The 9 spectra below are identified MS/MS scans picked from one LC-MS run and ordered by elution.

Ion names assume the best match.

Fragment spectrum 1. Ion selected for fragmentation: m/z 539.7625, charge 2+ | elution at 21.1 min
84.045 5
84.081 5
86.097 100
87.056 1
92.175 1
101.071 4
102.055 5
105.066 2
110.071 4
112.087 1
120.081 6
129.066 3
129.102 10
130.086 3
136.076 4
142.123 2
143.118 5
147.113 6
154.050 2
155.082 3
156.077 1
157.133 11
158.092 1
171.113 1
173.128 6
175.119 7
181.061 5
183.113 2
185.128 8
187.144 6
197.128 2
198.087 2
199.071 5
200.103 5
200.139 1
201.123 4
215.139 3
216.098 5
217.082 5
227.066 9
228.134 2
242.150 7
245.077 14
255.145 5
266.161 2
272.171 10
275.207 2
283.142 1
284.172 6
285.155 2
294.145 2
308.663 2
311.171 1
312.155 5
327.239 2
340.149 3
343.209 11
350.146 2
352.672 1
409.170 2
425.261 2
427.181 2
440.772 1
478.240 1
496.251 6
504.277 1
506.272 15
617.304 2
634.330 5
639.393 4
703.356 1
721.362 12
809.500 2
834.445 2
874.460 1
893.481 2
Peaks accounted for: 175.119 y1 | 272.171 y2 | 343.209 y3 | 506.272 y4 | 634.330 y5 | 721.362 y6 | 834.445 y7 | 245.077 b2 | 158.092 y1-17 | 255.145 y2-17 | 617.304 y5-17 | 703.356 y6-18 | 352.672 y6-17^2 | 227.066 b2-18 | 340.149 b3-18 | 427.181 b4-18 | 102.055 a1 | 217.082 a2 | 173.128 int IS-28 | 183.113 int IS-18 | 198.087 int SQ-18 | 201.123 int IS | 216.098 int SQ | 84.045 imm. E-18 | 86.097 imm. L/I | 101.071 imm. Q | 112.087 imm. R-17 | 136.076 imm. Y
Peptide call: EDISQYAPR
Confidence: secure
Monoisotopic mass: 1077.5091 Da
Share of listed intensity explained: 60%
Organism: Aliivibrio salmonicida

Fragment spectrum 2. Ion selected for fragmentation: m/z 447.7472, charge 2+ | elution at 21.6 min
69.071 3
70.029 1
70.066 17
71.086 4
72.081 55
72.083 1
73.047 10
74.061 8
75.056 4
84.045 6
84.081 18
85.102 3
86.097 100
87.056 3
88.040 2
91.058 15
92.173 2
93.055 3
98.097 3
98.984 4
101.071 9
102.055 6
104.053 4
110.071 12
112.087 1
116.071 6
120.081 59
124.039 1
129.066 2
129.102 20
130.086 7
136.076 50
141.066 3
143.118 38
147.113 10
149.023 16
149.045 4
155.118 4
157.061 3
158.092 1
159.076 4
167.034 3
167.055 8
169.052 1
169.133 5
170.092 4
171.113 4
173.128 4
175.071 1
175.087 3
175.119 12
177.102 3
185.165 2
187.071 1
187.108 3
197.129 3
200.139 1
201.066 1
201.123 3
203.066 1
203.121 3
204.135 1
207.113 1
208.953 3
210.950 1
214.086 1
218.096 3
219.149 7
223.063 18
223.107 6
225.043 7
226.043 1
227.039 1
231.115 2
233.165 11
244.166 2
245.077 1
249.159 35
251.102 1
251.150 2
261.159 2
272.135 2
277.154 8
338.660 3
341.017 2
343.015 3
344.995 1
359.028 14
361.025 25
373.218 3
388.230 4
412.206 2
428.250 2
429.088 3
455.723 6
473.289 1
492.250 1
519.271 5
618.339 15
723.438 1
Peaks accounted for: 175.119 y1 | 388.230 y3 | 519.271 y4 | 618.339 y5 | 277.154 b2 | 158.092 y1-17 | 272.135 y2-17 | 249.159 a2 | 72.081 imm. V | 86.097 imm. L/I | 87.056 imm. N | 104.053 imm. M | 112.087 imm. R-17 | 136.076 imm. Y
Peptide call: YIVMVNR
Confidence: probable
Monoisotopic mass: 893.4793 Da
Share of listed intensity explained: 37%
Organism: Aliivibrio salmonicida

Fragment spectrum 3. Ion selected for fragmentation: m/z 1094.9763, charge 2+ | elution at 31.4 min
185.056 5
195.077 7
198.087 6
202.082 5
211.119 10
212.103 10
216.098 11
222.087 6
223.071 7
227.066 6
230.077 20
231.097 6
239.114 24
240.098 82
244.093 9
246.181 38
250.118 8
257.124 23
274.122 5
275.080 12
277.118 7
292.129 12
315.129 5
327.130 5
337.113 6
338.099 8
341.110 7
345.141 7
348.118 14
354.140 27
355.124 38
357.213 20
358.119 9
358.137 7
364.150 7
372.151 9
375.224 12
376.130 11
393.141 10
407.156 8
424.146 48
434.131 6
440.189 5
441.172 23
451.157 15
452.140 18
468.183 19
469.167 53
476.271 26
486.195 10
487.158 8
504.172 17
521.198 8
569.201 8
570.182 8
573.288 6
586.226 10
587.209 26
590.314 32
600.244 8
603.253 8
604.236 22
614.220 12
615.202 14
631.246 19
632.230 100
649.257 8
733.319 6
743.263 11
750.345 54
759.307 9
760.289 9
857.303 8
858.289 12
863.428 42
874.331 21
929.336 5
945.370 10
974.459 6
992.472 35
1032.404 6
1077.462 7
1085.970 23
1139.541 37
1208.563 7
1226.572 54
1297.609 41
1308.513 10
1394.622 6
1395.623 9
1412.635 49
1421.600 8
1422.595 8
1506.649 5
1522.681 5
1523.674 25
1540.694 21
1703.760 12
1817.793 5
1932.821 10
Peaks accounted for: 246.181 y2 | 375.224 y3 | 476.271 y4 | 590.314 y5 | 750.345 y6 | 863.428 y7 | 992.472 y8 | 1139.541 y9 | 1226.572 y10 | 1297.609 y11 | 1412.635 y12 | 1540.694 y13 | 1703.760 y14 | 1817.793 y15 | 1932.821 y16 | 257.124 b2 | 372.151 b3 | 486.195 b4 | 649.257 b5 | 357.213 y3-18 | 573.288 y5-17 | 733.319 y6-17 | 974.459 y8-18 | 1208.563 y10-18 | 1394.622 y12-18 | 1522.681 y13-18 | 1523.674 y13-17 | 239.114 b2-18 | 240.098 b2-17 | 354.140 b3-18 | 355.124 b3-17 | 468.183 b4-18 | 469.167 b4-17 | 631.246 b5-18 | 632.230 b5-17 | 759.307 b6-18 | 760.289 b6-17 | 874.331 b7-18 | 945.370 b8-18 | 1032.404 b9-18 | 1308.513 b11-18 | 1421.600 b12-18 | 1085.970 p-18^2 | 198.087 int NT-18 | 202.082 int DN-28 | 216.098 int NT | 230.077 int DN | 231.097 int TE | 244.093 int QD | 274.122 int LC(+57.02) | 275.080 int C(+57.02)N | 277.118 int FE | 292.129 int YQ | 315.129 int QDA | 327.130 int NTE-18 | 345.141 int NTE | 358.119 int C(+57.02)NT-18 | 358.137 int QDN | 364.150 int SFE | 376.130 int C(+57.02)NT | 393.141 int DNY | 407.156 int YQD | 521.198 int QDNY | 1395.623 y12-18 M+1 | 1422.595 b12-18 M+1
Peptide call: QQDNYQDASFELC(+57.02)NTEVK
Confidence: secure
Monoisotopic mass: 2187.9379 Da
Share of listed intensity explained: 76%
Organism: Aliivibrio salmonicida

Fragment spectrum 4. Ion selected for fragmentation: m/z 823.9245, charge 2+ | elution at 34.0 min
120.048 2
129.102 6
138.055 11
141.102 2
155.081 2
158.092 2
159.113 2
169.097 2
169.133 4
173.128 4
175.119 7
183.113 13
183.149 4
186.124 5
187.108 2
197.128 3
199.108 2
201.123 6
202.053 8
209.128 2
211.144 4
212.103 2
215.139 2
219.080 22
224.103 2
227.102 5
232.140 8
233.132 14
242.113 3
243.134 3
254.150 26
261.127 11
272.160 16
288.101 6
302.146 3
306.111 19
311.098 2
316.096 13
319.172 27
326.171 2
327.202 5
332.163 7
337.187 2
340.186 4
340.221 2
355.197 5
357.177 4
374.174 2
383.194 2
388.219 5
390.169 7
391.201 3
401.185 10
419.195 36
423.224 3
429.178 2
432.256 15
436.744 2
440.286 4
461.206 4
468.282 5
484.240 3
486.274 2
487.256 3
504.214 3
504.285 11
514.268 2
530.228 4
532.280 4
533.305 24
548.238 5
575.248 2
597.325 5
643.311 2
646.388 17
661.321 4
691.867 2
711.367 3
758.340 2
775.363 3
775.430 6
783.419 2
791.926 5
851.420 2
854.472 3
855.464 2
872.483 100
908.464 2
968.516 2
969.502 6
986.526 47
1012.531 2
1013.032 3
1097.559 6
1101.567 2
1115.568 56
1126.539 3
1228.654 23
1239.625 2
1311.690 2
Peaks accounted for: 175.119 y1 | 232.140 y2 | 319.172 y3 | 432.256 y4 | 533.305 y5 | 646.388 y6 | 775.430 y7 | 388.219 y7^2 | 872.483 y8 | 436.744 y8^2 | 986.526 y9 | 1115.568 y10 | 1228.654 y11 | 201.123 b2 | 272.160 b3 | 419.195 b4 | 532.280 b5 | 661.321 b6 | 775.363 b7 | 158.092 y1-17 | 302.146 y3-17 | 854.472 y8-18 | 855.464 y8-17 | 968.516 y9-18 | 969.502 y9-17 | 1097.559 y10-18 | 1311.690 y12-64 | 183.113 b2-18 | 254.150 b3-18 | 355.197 b4-64 | 401.185 b4-18 | 468.282 b5-64 | 514.268 b5-18 | 597.325 b6-64 | 643.311 b6-18 | 711.367 b7-64 | 758.340 b7-17 | 173.128 a2 | 391.201 a4 | 504.285 a5 | 791.926 p-64^2 | 197.128 int LT-18 | 199.108 int PE-28 | 212.103 int NP | 215.139 int LT | 219.080 int AM(+15.99) | 227.102 int PE | 233.132 int M(+15.99)I-28 | 243.134 int IE | 261.127 int M(+15.99)I | 288.101 int SAM(+15.99)-18 | 306.111 int SAM(+15.99) | 332.163 int AM(+15.99)I | 340.186 int PEL | 357.177 int IEN | 390.169 int M(+15.99)IE | 461.206 int AM(+15.99)IE | 504.214 int M(+15.99)IEN
Peptide call: LSAM(+15.99)IENPELTISGR
Confidence: secure
Monoisotopic mass: 1645.8345 Da
Share of listed intensity explained: 83%
Organism: Aliivibrio salmonicida

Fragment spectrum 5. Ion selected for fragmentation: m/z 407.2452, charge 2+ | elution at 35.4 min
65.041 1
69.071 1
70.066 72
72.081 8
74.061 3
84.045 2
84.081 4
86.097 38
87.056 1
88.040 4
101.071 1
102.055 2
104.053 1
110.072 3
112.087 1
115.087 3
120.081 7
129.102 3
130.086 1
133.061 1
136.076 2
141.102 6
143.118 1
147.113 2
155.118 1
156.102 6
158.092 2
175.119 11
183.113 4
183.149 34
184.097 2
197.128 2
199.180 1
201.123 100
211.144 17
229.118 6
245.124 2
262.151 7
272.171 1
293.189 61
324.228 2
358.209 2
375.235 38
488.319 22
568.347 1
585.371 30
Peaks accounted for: 175.119 y1 | 262.151 y2 | 375.235 y3 | 488.319 y4 | 585.371 y5 | 293.189 y5^2 | 229.118 b2 | 158.092 y1-17 | 245.124 y2-17 | 358.209 y3-17 | 568.347 y5-17 | 88.040 a1 | 201.123 a2 | 183.149 int IP-28 | 211.144 int IP | 324.228 int IPL | 70.066 imm. P | 86.097 imm. L/I | 112.087 imm. R-17
Peptide call: DIPLLSR
Confidence: secure
Monoisotopic mass: 812.4756 Da
Share of listed intensity explained: 86%
Organism: Aliivibrio salmonicida

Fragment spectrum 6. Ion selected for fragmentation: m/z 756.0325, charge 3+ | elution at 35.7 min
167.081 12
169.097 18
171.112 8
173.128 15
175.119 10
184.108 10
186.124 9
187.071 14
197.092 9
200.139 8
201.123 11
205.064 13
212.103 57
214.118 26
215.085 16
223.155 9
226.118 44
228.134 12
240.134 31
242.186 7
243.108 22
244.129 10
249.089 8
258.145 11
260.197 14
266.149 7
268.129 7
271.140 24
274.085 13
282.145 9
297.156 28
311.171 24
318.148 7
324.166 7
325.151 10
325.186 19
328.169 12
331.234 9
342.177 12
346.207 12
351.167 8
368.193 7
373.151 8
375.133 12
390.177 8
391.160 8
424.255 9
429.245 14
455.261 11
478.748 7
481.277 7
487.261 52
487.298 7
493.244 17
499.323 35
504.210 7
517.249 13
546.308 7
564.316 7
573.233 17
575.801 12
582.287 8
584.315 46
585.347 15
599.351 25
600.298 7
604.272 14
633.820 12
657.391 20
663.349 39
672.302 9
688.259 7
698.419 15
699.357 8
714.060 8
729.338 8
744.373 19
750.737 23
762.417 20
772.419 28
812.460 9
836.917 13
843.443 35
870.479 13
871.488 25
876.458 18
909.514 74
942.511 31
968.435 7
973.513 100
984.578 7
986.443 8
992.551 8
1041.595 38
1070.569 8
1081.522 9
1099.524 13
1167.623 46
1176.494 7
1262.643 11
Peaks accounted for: 346.207 y3 | 493.244 y4 | 663.349 y6 | 762.417 y7 | 876.458 y8 | 973.513 y9 | 487.261 y9^2 | 214.118 b2 | 271.140 b3 | 342.177 b4 | 604.272 b6 | 258.145 y2-17 | 429.245 y4-64 | 599.351 y6-64 | 698.419 y7-64 | 812.460 y8-64 | 909.514 y9-64 | 455.261 y9-64^2 | 478.748 y9-17^2 | 197.092 b2-17 | 324.166 b4-18 | 325.151 b4-17 | 1176.494 b12-18 | 186.124 a2 | 226.118 int GSV-18 | 243.108 int NGA | 244.129 int GSV | 311.171 int VPN | 318.148 int GLM(+15.99) | 368.193 int PNVG | 390.177 int NGAF | 391.160 int GAFD | 481.277 int PNVGL | 504.210 int PTTM(+15.99)G
Peptide call: VNGAFDPTTM(+15.99)GSVPNVGLM(+15.99)AQK
Confidence: probable
Monoisotopic mass: 2265.0770 Da
Share of listed intensity explained: 41%
Organism: Aliivibrio salmonicida

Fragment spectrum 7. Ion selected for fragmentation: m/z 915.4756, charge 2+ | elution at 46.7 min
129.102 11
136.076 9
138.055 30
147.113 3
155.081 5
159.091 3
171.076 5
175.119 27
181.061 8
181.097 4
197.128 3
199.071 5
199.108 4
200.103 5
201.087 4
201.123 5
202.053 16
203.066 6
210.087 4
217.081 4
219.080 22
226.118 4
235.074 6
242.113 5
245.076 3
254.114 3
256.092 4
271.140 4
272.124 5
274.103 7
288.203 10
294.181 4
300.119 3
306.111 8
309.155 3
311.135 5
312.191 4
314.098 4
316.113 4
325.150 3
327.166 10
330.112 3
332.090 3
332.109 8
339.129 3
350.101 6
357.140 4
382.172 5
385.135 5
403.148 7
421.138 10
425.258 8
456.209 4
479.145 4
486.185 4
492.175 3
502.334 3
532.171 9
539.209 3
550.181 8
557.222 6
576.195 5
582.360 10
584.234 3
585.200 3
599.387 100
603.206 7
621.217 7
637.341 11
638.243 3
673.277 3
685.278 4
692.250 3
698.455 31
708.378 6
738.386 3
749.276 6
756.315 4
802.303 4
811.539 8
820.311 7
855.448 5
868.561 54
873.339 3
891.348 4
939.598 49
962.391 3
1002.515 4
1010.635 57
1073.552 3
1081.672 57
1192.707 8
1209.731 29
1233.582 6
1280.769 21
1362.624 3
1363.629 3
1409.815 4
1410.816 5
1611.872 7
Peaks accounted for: 175.119 y1 | 288.203 y2 | 502.334 y4 | 599.387 y5 | 698.455 y6 | 811.539 y7 | 868.561 y8 | 939.598 y9 | 1010.635 y10 | 1081.672 y11 | 1209.731 y12 | 1280.769 y13 | 1409.815 y14 | 1611.872 y16 | 219.080 b2 | 306.111 b3 | 421.138 b4 | 550.181 b5 | 621.217 b6 | 749.276 b7 | 820.311 b8 | 891.348 b9 | 962.391 b10 | 582.360 y5-17 | 1192.707 y12-17 | 155.081 b2-64 | 242.113 b3-64 | 357.140 b4-64 | 486.185 b5-64 | 532.171 b5-18 | 557.222 b6-64 | 603.206 b6-18 | 685.278 b7-64 | 756.315 b8-64 | 802.303 b8-18 | 873.339 b9-18 | 181.097 int PT-18 | 197.128 int VP | 199.108 int PT | 200.103 int AQ | 201.087 int EA | 203.066 int SD | 217.081 int DE-28 | 235.074 int M(+15.99)S | 245.076 int DE | 271.140 int AQA | 294.181 int PTL-18 | 312.191 int PTL | 314.098 int SDE-18 | 316.113 int DEA | 332.090 int M(+15.99)SD-18 | 332.109 int SDE | 350.101 int M(+15.99)SD | 403.148 int SDEA | 479.145 int M(+15.99)SDE | 1410.816 y14 M+1
Peptide call: AM(+15.99)SDEAQAAAGLVPTLLR
Confidence: secure
Monoisotopic mass: 1828.9353 Da
Share of listed intensity explained: 74%
Organism: Aliivibrio salmonicida

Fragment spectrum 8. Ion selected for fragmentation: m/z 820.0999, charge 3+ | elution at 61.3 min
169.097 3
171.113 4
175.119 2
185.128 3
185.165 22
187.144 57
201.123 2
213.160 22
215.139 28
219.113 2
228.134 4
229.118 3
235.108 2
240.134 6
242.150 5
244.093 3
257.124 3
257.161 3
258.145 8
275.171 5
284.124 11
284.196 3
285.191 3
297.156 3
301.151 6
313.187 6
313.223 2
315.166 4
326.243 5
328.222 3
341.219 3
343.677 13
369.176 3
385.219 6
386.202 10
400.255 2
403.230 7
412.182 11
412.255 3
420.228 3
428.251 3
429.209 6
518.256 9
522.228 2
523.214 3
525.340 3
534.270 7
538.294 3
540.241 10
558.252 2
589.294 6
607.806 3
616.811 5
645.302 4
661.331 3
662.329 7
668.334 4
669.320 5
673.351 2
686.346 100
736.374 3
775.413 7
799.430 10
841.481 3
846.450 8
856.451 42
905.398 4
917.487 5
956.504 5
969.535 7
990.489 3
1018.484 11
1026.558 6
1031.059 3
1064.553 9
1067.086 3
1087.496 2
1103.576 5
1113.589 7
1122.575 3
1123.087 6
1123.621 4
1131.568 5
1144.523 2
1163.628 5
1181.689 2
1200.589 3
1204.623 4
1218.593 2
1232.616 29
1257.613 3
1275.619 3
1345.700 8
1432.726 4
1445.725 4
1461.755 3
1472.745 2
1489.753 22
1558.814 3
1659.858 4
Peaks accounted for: 275.171 y2 | 403.230 y3 | 518.256 y4 | 589.294 y5 | 686.346 y6 | 343.677 y6^2 | 799.430 y7 | 856.451 y8 | 969.535 y9 | 1026.558 y10 | 1113.589 y11 | 1122.575 y20^2 | 215.139 b2 | 328.222 b3 | 841.481 b7 | 956.504 b8 | 1103.576 b9 | 1232.616 b10 | 616.811 b10^2 | 1345.700 b11 | 673.351 b11^2 | 1432.726 b12 | 1489.753 b13 | 1659.858 b15 | 257.161 y2-18 | 258.145 y2-17 | 385.219 y3-18 | 386.202 y3-17 | 668.334 y6-18 | 669.320 y6-17 | 607.806 b10-18^2 | 736.374 b13-18^2 | 187.144 a2 | 1204.623 a10 | 1461.755 a13 | 169.097 int PA | 171.113 int GI | 201.123 int LS | 228.134 int GIG | 229.118 int ID | 244.093 int DQ | 257.124 int QQ | 284.124 int PAD | 284.196 int IGL | 315.166 int SGIG | 341.219 int GIGL | 412.182 int PADQ | 540.241 int PADQQ
Peptide call: TIIDELRDFELSGIGLPADQQK
Confidence: secure
Monoisotopic mass: 2457.2751 Da
Share of listed intensity explained: 67%
Organism: Aliivibrio salmonicida

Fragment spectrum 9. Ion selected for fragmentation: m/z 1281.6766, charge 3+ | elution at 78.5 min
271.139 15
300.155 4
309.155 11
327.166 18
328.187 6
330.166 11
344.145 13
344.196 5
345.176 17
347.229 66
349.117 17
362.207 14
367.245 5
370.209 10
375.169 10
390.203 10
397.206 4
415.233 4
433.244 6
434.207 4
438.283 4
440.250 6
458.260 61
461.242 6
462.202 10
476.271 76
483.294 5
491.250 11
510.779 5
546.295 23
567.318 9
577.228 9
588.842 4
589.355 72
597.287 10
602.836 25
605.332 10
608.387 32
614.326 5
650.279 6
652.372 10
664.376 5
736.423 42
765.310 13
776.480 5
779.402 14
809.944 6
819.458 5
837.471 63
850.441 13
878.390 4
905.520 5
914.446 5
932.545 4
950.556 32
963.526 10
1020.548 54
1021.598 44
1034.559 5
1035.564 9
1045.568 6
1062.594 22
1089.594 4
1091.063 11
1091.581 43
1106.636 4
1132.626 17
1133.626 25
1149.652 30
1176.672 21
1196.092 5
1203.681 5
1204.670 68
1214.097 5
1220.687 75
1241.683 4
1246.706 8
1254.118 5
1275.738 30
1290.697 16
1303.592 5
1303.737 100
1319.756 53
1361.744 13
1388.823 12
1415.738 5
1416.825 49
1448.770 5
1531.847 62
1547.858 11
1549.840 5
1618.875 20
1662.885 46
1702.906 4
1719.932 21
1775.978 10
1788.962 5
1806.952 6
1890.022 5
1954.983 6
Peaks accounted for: 347.229 y3 | 476.271 y4 | 589.355 y5 | 736.423 y6 | 837.471 y7 | 950.556 y8 | 1021.598 y9 | 1149.652 y10 | 1220.687 y11 | 1319.756 y12 | 1547.858 y14 | 1662.885 y15 | 1775.978 y16 | 1890.022 y17 | 1214.097 y22^2 | 608.387 b6 | 776.480 b8 | 905.520 b9 | 1020.548 b10 | 510.779 b10^2 | 1091.581 b11 | 546.295 b11^2 | 1204.670 b12 | 602.836 b12^2 | 1303.737 b13 | 652.372 b13^2 | 1416.825 b14 | 1531.847 b15 | 1618.875 b16 | 809.944 b16^2 | 1719.932 b17 | 1806.952 b18 | 1091.063 b21^2 | 458.260 y4-18 | 819.458 y7-18 | 932.545 y8-18 | 1132.626 y10-17 | 1702.906 b17-17 | 1788.962 b18-18 | 1254.118 b24-17^2 | 1176.672 a12 | 1275.738 a13 | 1388.823 a14 | 271.139 int AQA | 300.155 int DAL | 327.166 int ESK-18 | 328.187 int VLD | 330.166 int IES | 344.145 int DEV | 344.196 int LTF-18 | 345.176 int ESK | 349.117 int SM(+15.99)N | 362.207 int LTF | 367.245 int PLR | 370.209 int VAQA | 375.169 int M(+15.99)NI | 390.203 int FIE | 433.244 int ALTF | 438.283 int APLR | 462.202 int SM(+15.99)NI | 491.250 int TFIE | 597.287 int PAEDAL | 664.376 int PLRPAE
Peptide call: AVAPLRPAEDALVLDSTSM(+15.99)NIDEVVAQALTFIESKL
Confidence: secure
Monoisotopic mass: 3842.0023 Da
Share of listed intensity explained: 84%
Organism: Aliivibrio salmonicida

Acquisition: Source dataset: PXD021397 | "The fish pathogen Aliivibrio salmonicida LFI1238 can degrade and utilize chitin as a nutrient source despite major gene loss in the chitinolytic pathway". The sample originates from Aliivibrio salmonicida LFI1238. Experimental condition: strain: LFI1238; medium: minimal medium with 1% beta-chitin as sole carbon source; time: mid-exponential phase. Protein digestion was performed with trypsin. MS/MS on Q Exactive, fragmentation by HCD.